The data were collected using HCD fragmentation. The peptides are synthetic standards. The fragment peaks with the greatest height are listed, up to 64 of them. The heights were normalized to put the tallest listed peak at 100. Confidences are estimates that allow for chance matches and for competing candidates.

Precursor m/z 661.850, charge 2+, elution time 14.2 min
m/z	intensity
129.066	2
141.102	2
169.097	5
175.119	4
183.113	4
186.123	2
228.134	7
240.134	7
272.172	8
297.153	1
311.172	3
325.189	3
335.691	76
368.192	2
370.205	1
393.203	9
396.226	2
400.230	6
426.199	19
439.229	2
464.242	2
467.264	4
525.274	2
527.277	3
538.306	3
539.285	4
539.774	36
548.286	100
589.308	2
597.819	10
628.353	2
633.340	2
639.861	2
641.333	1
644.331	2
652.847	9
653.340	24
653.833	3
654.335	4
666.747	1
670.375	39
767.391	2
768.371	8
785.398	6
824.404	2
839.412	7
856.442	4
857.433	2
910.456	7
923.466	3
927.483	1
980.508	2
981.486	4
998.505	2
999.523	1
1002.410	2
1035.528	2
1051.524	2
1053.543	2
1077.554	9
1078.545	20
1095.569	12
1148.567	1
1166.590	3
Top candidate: GAVPAAADGGRQPR - 99%
Modified residues: none
Chemical formula: C54H91N21O18
Calculated monoisotopic mass: 1321.6851 Da
Intensity explained: 77%
Ion assignments: 129.07: b2 | 141.10: internal PA-CO | 169.10: internal PA | 175.12: y1 | 228.13: b3 | 240.13: internal PAA | 272.17: y2 | 311.17: internal PAAA | 325.19: b4 | 393.20: y7²⁺ | 396.23: b5 | 400.23: y3 | 426.20: internal PAAAD | 464.24: y9²⁺ | 467.26: b6 | 538.31: b7 | 539.29: y11-H2O²⁺ | 539.77: y11-NH3²⁺ | 548.29: y11²⁺ | 589.31: y12-NH3²⁺ | 597.82: y12²⁺ | 633.34: y13²⁺ | 652.85: parent-H2O²⁺ | 653.34: parent-NH3²⁺ | 670.38: y6 | 767.39: y7-H2O | 768.37: y7-NH3 | 785.40: y7 | 839.41: y8-NH3 | 856.44: y8 | 910.46: y9-NH3 | 923.47: b11 | 927.48: y9 | 980.51: y10-H2O | 981.49: y10-NH3 | 998.51: y10 | 1051.52: b12 | 1077.55: y11-H2O | 1078.55: y11-NH3 | 1095.57: y11 | 1148.57: b13